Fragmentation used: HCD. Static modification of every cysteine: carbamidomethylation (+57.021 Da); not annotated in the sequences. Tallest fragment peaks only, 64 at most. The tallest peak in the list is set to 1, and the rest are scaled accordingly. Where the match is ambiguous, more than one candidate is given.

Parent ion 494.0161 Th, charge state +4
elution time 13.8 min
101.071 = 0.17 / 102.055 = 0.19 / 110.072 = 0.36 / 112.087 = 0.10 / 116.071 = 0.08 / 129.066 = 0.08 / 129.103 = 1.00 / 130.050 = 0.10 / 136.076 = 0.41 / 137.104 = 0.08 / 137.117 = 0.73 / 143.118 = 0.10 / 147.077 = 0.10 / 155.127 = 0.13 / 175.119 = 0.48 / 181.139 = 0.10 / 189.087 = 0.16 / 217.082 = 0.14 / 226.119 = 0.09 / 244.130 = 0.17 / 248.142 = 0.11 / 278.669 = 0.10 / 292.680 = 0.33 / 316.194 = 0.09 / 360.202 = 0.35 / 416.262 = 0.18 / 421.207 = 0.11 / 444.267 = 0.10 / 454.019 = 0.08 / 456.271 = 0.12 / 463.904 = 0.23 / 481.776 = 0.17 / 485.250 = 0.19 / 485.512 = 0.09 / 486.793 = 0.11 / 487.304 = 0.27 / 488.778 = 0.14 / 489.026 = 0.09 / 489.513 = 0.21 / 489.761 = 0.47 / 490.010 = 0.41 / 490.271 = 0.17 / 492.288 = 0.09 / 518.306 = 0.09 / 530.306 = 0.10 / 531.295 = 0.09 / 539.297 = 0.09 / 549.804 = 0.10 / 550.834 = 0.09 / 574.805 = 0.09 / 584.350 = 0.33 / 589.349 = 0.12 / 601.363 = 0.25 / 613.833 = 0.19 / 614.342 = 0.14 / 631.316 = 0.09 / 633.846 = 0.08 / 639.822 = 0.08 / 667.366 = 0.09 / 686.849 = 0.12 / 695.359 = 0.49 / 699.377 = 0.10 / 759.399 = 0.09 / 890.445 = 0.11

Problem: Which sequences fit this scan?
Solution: GGRGKGAYQDRDKPAQIR (prob. 99%)

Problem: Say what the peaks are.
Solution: 101.07 (Q immonium); 112.09 (R-NH3 immonium); 136.08 (Y immonium); 175.12 (y1); 248.14 (b6-H2O++); 292.68 (y5++); 416.26 (y3); 421.21 (b12+++); 456.27 (b5); 463.90 (b13+++); 487.30 (y4); 489.51 (parent-H2O++++); 489.76 (parent-NH3++++); 490.01 (parent-NH3++++ iso1); 492.29 (y8++); 549.80 (y9++); 584.35 (y5); 613.83 (y10++); 631.32 (b12++); 686.85 (b13-NH3++); 695.36 (b13++); 759.40 (y13++)

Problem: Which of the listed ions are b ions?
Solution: b5, b12 and b13.

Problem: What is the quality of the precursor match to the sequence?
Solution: Theoretical m/z = 494.0161, thus error = +0.1 ppm.

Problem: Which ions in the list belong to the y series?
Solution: y1, y3, y4, y5, y8, y9, y10 and y13.

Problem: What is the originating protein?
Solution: T-complex protein 1 subunit delta (CCT4, P50991), residues 17 to 34.